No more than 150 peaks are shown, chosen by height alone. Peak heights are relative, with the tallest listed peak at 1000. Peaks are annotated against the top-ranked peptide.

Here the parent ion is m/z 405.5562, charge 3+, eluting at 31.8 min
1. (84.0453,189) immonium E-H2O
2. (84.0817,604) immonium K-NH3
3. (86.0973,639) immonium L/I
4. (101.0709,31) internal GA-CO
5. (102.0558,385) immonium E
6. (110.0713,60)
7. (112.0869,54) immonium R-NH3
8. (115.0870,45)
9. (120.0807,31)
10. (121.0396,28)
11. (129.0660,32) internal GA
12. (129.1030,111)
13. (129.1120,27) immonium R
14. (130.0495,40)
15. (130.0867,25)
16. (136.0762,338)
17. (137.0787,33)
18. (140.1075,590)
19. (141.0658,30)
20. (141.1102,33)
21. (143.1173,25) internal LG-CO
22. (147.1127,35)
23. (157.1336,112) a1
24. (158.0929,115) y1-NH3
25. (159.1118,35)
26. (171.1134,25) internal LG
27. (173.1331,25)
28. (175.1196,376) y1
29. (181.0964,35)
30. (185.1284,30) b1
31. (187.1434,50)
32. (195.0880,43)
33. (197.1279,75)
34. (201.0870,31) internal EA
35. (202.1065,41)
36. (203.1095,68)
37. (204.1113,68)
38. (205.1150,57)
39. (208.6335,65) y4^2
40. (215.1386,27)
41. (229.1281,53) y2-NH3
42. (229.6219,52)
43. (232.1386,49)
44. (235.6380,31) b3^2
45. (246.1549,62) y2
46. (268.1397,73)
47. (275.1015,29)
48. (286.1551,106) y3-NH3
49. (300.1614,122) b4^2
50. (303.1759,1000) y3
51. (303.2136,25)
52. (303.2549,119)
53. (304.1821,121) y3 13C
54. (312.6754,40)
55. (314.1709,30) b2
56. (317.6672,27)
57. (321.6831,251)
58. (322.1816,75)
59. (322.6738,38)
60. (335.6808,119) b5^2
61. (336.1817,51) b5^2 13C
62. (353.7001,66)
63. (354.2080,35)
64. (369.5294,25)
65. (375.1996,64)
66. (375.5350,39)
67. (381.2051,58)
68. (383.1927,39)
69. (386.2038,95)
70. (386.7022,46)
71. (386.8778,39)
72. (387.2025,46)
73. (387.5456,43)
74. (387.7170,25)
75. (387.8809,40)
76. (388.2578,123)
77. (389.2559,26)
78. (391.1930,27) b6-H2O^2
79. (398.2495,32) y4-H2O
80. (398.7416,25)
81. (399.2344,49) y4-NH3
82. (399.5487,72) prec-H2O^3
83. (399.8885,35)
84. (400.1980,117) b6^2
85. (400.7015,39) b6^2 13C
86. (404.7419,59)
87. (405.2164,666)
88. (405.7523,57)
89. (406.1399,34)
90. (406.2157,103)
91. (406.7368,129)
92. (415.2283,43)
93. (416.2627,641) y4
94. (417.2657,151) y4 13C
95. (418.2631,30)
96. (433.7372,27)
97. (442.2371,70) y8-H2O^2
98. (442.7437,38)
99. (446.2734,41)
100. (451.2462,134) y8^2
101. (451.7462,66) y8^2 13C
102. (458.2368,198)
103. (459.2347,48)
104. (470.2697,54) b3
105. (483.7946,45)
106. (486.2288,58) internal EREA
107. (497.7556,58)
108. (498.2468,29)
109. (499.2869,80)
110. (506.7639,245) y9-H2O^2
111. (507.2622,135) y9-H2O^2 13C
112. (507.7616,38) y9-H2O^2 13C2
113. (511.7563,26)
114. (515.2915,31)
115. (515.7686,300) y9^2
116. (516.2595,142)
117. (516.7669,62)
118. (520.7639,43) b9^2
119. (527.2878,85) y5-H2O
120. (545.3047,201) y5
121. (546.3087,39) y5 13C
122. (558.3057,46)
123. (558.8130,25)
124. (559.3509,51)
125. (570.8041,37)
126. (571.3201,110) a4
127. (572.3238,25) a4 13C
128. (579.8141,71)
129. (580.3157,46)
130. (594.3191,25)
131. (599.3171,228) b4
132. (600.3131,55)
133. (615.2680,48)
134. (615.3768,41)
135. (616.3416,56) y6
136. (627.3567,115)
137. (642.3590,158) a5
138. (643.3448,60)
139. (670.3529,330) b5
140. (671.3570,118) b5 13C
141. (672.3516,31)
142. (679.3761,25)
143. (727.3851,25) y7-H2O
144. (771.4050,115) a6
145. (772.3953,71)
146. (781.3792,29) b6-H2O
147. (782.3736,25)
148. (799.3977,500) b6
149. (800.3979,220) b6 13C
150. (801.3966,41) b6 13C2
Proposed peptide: (+56.03)-KEREAELGAR, about even, 45%; alternatively K(+56.03)EREAELGAR, about even, 40%

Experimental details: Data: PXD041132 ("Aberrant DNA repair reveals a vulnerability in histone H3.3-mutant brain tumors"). The sample was sourced from Homo sapiens. The study asks how pediatric glioma histone H3.3 mutations (K27M, G34R, G34V) affect histone modifications alongside aberrant DNA repair. U2OS cells expressing SNAP-tagged wild-type or mutant H3.3 were extracted, and histone bands were profiled for post-translational modifications by label-free LC-MS/MS, with solvent blanks included. Sample details: strain: U2OS; material: cells (histone gel bands from total extract). The digest was prepared with trypsin. Peptides were fragmented with HCD and the spectra were recorded on Q Exactive HF.